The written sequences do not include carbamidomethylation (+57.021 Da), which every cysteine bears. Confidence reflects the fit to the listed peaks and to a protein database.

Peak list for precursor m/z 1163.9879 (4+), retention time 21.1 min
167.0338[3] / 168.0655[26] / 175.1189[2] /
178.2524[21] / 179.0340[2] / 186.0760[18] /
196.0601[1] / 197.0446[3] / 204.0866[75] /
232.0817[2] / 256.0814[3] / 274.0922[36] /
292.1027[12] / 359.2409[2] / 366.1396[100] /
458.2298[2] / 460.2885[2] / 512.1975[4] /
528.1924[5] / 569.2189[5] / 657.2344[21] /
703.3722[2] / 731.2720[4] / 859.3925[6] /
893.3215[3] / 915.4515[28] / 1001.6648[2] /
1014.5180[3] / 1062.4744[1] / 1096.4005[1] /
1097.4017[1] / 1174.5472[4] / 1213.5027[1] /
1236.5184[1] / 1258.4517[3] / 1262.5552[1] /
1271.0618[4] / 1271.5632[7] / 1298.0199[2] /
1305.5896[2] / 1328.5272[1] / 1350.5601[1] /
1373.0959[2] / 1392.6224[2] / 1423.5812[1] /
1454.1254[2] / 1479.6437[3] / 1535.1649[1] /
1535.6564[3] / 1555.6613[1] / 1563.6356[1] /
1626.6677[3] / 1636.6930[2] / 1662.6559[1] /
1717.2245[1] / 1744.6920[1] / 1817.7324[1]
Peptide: no peptide assigned
Measured neutral mass: 4651.922 Da

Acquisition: Sample from Homo sapiens. Digested with trypsin. Acquired on Orbitrap Fusion Lumos with HCD.